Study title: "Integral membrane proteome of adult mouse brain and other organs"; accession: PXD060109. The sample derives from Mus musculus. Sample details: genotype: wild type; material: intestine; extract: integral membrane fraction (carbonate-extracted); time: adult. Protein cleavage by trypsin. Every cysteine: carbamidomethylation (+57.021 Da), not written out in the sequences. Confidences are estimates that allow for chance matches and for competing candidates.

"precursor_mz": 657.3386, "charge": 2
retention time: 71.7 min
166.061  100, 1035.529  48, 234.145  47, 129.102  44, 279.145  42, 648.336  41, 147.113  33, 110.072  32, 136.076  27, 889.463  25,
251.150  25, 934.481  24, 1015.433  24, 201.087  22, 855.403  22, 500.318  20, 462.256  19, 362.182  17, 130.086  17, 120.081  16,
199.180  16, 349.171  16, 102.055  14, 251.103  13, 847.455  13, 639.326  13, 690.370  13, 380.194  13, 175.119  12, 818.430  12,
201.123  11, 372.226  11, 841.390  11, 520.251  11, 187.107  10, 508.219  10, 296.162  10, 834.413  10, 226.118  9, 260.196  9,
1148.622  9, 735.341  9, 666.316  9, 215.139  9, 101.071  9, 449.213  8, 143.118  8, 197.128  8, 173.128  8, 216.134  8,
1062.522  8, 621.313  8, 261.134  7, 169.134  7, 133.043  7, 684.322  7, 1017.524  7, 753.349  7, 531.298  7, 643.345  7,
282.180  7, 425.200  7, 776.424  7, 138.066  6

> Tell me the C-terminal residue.
Residue: lysine (K).

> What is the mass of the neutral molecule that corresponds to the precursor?
1312.663 Da; that is (m/z − 1.00728) times 2.

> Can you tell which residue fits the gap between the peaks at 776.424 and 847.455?
Subtraction gives 71.031, which matches the residue mass of alanine (A) (71.037).

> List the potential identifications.
1) [Formyl]-HLTSAQSVLDSK (high, 85%)

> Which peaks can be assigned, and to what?
  101.071 imm(Q)
  110.072 imm(H)
  129.102 y1-H2O
  130.086 y1-NH3
  138.066 a1
  147.113 y1
  166.061 b1
  187.107 int SV
  197.128 int LT-H2O
  215.139 int LT
  216.134 y2-H2O
  234.145 y2
  251.150 a2
  261.134 b2-H2O
  279.145 b2
  349.171 y3
  362.182 b3-H2O
  380.194 b3
  449.213 b4-H2O
  462.256 y4
  520.251 b5-H2O
  648.336 precursor-H2O 2+
  666.316 b6
  735.341 b7-H2O
  753.349 b7
  776.424 y7
  834.413 b8-H2O
  847.455 y8
  934.481 y9
  1017.524 y10-H2O
  1035.529 y10
  1062.522 b10-H2O
  1148.622 y11